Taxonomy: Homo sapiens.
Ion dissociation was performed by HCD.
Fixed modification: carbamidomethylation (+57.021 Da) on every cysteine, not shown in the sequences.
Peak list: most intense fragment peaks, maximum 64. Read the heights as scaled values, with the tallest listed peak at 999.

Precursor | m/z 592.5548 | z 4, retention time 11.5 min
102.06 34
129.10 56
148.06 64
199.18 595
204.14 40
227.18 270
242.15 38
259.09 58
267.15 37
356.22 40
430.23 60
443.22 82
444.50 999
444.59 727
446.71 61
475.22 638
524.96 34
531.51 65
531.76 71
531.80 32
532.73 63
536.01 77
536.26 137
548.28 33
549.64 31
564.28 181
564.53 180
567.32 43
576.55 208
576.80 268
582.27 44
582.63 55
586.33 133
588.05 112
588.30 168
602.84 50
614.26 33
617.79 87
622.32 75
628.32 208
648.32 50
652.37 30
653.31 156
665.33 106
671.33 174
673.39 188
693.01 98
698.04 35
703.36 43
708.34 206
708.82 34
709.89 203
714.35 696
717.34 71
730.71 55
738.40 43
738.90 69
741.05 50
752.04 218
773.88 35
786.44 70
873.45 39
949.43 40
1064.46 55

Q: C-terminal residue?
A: Glutamate, E.

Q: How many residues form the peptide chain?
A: The peptide is 21 residues long.

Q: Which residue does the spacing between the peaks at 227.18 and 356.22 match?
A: The spacing of 129.04 matches glutamate (E), whose residue mass is 129.04.

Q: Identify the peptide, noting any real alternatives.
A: LLEEHAKLQAAVDGPM[Oxidation]DKKEE - near certain

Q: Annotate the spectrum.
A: 102.06 is imm(E), 148.06 is y1, 199.18 is a2, 227.18 is b2, 242.15 is internal-LQ, 259.09 is y2-18, 267.15 is y4^2, 356.22 is b3, 443.22 is y8-64^2, 446.71 is y7^2, 475.22 is y8^2, 531.80 is b9^2, 532.73 is y9^2, 536.01 is y19^4, 536.26 is y19^4 13C, 564.28 is y20^4, 564.53 is y20^4 13C, 567.32 is b10^2, 576.55 is precursor-64^4, 576.80 is precursor-64^4 13C, 582.27 is y10^2, 582.63 is y16^3, 588.05 is precursor-18^4, 588.30 is precursor-17^4, 602.84 is b11^2, 617.79 is y11^2, 622.32 is b5, 628.32 is y17^3, 648.32 is y5, 652.37 is b12^2, 653.31 is y12^2, 671.33 is y18^3, 708.82 is y13-17^2, 709.89 is b13^2, 714.35 is y19^3, 717.34 is y13^2, 738.40 is b14^2, 738.90 is b14^2 13C, 752.04 is y20^3, 773.88 is y14^2, 873.45 is y16^2, 949.43 is y8, 1064.46 is y9